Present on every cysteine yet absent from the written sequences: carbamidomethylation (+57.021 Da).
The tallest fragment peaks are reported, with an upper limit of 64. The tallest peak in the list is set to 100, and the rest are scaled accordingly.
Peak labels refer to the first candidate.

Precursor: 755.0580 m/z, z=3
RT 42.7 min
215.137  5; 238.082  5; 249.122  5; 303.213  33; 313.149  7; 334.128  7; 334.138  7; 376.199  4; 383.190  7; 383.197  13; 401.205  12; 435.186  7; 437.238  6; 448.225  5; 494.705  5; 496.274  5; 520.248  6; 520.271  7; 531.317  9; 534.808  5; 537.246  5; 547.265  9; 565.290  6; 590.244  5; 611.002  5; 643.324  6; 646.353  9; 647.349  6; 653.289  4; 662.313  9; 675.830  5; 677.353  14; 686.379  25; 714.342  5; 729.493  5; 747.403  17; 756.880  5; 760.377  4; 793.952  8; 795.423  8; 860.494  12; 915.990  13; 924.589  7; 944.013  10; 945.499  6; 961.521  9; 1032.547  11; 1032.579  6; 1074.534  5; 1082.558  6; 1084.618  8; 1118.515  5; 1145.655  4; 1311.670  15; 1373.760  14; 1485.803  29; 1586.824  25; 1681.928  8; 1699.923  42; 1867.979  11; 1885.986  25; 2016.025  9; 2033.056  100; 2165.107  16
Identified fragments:
303.213 → y2
531.317 → y4
646.353 → y5
747.403 → y6
860.494 → y7
961.521 → y8
1032.579 → y9
1145.655 → y10
686.379 → y12++
1485.803 → y13
1586.824 → y14
1699.923 → y15
1885.986 → y17
2033.056 → y18
1082.558 → y19++
1118.515 → b10
1681.928 → y15-H2O
1867.979 → y17-H2O
2016.025 → y18-NH3
760.377 → b7-H2O
215.137 → IT internal
313.149 → TNP internal
334.138 → FGE internal
401.205 → GEIT internal
Suggested sequence: VMFGEITNPQ[+0.9840]LATITDLDKR (probable, 95%)
Modified residues: deamidation on Q10; Monoisotopic mass: 2262.1566 Da; Error: -1.9 ppm; Matched intensity: 59%; Bond coverage: 15 of 19; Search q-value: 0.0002; Protein: NADH-quinone oxidoreductase chain M (nuoM, A0A0H3C7Z6); Protein positions: 438-457; Residues whose order the peaks leave open: G4-E5, P9-Q10, L17-D18, K19-R20

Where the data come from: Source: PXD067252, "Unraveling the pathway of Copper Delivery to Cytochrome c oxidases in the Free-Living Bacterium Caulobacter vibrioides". The analysed material came from Caulobacter vibrioides NA1000. Conditions of this sample: strain: NA1000; material: whole cells. The proteins underwent trypsin digestion. Acquisition instrument: timsTOF Pro.